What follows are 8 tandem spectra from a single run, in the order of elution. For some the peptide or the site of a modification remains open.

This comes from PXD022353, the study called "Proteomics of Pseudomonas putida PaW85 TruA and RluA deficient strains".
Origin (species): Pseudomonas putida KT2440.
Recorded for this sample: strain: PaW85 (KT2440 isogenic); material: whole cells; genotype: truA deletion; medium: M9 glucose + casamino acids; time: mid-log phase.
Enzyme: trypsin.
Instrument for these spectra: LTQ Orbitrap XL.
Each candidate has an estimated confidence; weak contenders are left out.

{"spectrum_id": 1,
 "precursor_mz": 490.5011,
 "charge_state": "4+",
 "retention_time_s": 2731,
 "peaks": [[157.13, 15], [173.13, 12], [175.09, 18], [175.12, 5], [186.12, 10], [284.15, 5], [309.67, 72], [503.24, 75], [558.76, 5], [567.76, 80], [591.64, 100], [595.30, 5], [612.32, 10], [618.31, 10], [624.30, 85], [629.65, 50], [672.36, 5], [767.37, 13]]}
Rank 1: ANGNRVVLEGNTDERGTR with an M+1 precursor (confidence 90%)
Elemental formula: C77H132N30O30
Calculated monoisotopic mass: 1956.9726 Da
Neutral mass: 1957.975 Da (M+1 peak)
Stretches of unproven order: G3-V6, G10-D13, E14-T17
Identified fragments: y1 = 175.12, y5 2+ = 309.67, y9 2+ = 503.24, y10-H2O 2+ = 558.76, y10 2+ = 567.76, y16 3+ = 591.64, b17 3+ = 595.30, b6 = 612.32, y11 2+ = 624.30, y17 3+ = 629.65

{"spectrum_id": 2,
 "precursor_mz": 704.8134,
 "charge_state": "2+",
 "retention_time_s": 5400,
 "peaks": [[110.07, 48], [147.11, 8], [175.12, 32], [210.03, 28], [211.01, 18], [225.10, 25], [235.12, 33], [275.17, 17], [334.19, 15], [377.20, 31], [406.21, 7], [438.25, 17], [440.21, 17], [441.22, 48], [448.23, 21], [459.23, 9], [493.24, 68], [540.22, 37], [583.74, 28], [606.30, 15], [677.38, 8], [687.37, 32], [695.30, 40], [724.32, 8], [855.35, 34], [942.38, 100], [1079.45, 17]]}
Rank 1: AGLSHSMTMDMAR with an M+1 precursor (confidence 99%)
Elemental formula: C55H94N18O19S3
Calculated monoisotopic mass: 1406.6105 Da
Neutral mass: 1407.612 Da (M+1 peak)
Stretches of unproven order: A1-L3, T8-D10, M11-A12
Identified fragments: imm(H) = 110.07, y1 = 175.12, internal SH = 225.10, y3 = 377.20, b5-H2O = 448.23, y9 2+ = 540.22, y10 2+ = 583.74, precursor-H2O 2+ = 695.30, y6 = 724.32, y7 = 855.35, y8 = 942.38, y9 = 1079.45

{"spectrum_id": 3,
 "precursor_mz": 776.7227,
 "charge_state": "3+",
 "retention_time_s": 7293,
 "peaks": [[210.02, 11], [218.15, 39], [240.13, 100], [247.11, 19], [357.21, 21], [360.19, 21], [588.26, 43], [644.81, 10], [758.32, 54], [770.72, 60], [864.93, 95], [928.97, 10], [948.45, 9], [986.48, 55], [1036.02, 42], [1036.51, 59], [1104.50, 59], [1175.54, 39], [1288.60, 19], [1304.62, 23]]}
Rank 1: EKVDGAPQ(deam)VVAEGVSKEAAEDAK (confidence 85%)
Elemental formula: C98H162N26O39
Calculated monoisotopic mass: 2327.1492 Da
Precursor mass error: -1.3 ppm
Neutral mass: 2327.146 Da
Stretches of unproven order: E1-K2, G5-A6, P7-V10, A11-V14, S15-D21, A22-K23
Identified fragments: y2 = 218.15, b2-H2O = 240.13, b3 = 357.21, precursor-H2O 3+ = 770.72, y17 2+ = 864.93, y19 2+ = 928.97, y9 = 948.45, y20 2+ = 986.48, y21 2+ = 1036.02, y13 = 1304.62

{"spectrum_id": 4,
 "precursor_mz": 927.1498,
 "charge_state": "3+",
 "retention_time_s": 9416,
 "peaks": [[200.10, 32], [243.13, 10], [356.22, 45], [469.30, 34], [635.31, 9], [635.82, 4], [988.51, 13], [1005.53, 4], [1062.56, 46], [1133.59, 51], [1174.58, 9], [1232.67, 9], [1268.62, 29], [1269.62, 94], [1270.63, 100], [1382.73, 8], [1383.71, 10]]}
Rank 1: AQVEKDGFIWKDGAVAGGGGATAMTVLK with an M+2 precursor (confidence 90%)
Elemental formula: C123H197N33O38S
Calculated monoisotopic mass: 2776.4218 Da
Neutral mass: 2778.428 Da (M+2 peak)
Stretches of unproven order: A1-Q2, V3-I9, K11-A14, G18-K28
Identified fragments: b2 = 200.10, b9 = 988.51, y11 = 1005.53, y12 = 1062.56, y13 = 1133.59, b10 = 1174.58, y14 = 1232.67

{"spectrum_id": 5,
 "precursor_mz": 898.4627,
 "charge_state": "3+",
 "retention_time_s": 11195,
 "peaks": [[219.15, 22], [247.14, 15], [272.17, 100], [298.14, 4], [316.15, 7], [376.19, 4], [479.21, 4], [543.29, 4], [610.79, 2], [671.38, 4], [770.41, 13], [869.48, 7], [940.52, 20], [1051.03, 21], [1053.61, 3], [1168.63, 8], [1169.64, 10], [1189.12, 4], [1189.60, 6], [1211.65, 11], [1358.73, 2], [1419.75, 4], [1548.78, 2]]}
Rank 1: DAKAEDIVSPGHIFPLMAQPGGTLAR with an M+2 precursor (confidence 60%)
Neutral mass: 2692.366 Da (M+2 peak)
Identified fragments: b3-NH3 = 298.14, b12 2+ = 610.79, y7 = 671.38, b20-NH3 2+ = 1051.03, y23 2+ = 1189.12, y12 = 1211.65, y13 = 1358.73

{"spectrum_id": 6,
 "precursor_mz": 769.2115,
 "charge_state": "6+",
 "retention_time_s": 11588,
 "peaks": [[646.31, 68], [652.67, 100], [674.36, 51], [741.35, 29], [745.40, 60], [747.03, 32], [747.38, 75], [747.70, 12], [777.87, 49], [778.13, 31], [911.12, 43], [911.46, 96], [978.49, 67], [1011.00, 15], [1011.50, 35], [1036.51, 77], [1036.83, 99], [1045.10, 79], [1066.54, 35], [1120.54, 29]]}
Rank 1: VIEHFDVHWQPLPDYNLEHPADPFRPYGTTPGHALEWAR with an M+2 precursor (confidence 55%)
Neutral mass: 4609.225 Da (M+2 peak)
Identified fragments: b10 2+ = 646.31, y17 3+ = 652.67, y5 = 674.36, b6 = 741.35, y6 = 745.40, y20 3+ = 747.03, y24 3+ = 911.46, y17 2+ = 978.49, y9 = 1036.51, y10-NH3 = 1120.54

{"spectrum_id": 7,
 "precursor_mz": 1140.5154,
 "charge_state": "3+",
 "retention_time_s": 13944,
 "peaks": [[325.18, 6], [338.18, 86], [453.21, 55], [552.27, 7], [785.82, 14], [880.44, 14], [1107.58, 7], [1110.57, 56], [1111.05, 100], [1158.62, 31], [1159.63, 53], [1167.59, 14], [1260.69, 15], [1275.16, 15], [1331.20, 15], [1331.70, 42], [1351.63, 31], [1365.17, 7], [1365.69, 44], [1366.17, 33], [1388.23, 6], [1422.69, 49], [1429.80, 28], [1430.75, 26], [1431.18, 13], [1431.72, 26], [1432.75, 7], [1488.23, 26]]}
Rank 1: FIEN(deam)GGPNGGDGGDGGSVYMIADENLNTLVDYR with an M+2 precursor (confidence 20%); alternatively FIENGGPN(deam)GGDGGDGGSVYMIADENLNTLVDYR with an M+2 precursor (confidence 20%); alternatively FIENGGPNGGDGGDGGSVYMIADENLNTLVDYR with an M+3 precursor (confidence 15%); alternatively FIENGGPNGGDGGDGGSVFM(ox)IADENLNTLVDYR with an M+3 precursor (confidence 5%)
Neutral mass: 3418.524 Da (M+2 peak)
Identified fragments for the leading candidate: y2 = 338.18, y3 = 453.21, y4 = 552.27, y7 = 880.44, y9 = 1107.58, y11 = 1351.63, y12 = 1422.69

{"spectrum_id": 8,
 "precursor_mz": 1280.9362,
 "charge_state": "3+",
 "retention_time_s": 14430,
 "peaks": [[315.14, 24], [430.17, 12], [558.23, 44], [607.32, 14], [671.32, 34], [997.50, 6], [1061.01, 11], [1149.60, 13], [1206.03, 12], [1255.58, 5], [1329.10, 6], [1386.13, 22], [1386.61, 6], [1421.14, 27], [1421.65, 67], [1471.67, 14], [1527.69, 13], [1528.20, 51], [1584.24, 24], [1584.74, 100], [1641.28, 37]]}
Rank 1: DQWQILNVANFVC(cam)EPERDGTN(deam)SDGC(cam)VIINFAQK with an M+2 precursor (confidence 65%); alternatively DQWQILNVAN(deam)FVC(cam)EPERDGTNSDGC(cam)VIINFAQK with an M+2 precursor (confidence 20%)
Neutral mass: 3839.787 Da (M+2 peak)
Identified fragments for the leading candidate: internal QW = 315.14, b3 = 430.17, b4 = 558.23, y5 = 607.32, b5 = 671.32, b8 = 997.50, y10 = 1149.60, y21 2+ = 1206.03, y22 2+ = 1255.58, y23 2+ = 1329.10, y24 2+ = 1386.13, y25 2+ = 1421.65, y27 2+ = 1528.20, y28 2+ = 1584.74, y29 2+ = 1641.28